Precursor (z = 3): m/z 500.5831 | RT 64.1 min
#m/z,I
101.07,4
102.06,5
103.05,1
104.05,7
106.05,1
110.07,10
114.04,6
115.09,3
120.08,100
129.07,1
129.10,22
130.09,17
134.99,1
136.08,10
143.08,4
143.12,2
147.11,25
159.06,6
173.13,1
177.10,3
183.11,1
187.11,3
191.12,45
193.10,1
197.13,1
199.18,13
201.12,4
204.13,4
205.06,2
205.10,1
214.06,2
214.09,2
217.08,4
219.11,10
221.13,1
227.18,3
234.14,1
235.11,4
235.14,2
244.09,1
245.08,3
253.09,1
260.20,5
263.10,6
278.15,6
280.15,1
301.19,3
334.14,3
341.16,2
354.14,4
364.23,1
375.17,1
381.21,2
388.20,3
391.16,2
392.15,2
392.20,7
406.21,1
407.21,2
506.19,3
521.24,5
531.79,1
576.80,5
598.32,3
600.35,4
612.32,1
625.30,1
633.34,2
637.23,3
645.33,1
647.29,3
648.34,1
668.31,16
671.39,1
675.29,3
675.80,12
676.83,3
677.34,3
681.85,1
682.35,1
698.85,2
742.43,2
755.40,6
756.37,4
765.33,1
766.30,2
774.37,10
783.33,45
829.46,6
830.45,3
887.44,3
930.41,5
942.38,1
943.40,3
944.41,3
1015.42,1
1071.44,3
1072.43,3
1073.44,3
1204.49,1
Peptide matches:
1. CTTDHISAAGPWLK | 0.99
Modified residues: none; Molecular formula: C66H102N18O20S; Calculated mass: 1498.7238 Da; Intensity explained: 20%; Bonds covered: 7 of 13; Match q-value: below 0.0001; Protein match: Aconitate hydratase, mitochondrial (Aco2, Q99KI0); Species: Mus musculus; Precursor neutral mass: 1498.727 Da
Peak annotations:
* 147.11 = y1
* 260.20 = y2
* 600.35 = y5
* 671.39 = y6
* 742.43 = y7
* 829.46 = y8
* 648.34 = y12^2+
* 205.06 = b2
* 129.10 = y1-H2O
* 130.09 = y1-NH3
* 531.79 = y10-NH3^2+
* 668.31 = b13-H2O^2+
* 110.07 = imm. H

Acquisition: The sample material stems from Mus musculus. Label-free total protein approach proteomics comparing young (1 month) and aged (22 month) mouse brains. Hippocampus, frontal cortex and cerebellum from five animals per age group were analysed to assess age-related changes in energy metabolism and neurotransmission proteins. Proteins were digested with trypsin. Fragmentation by HCD; spectra measured on Q Exactive HF.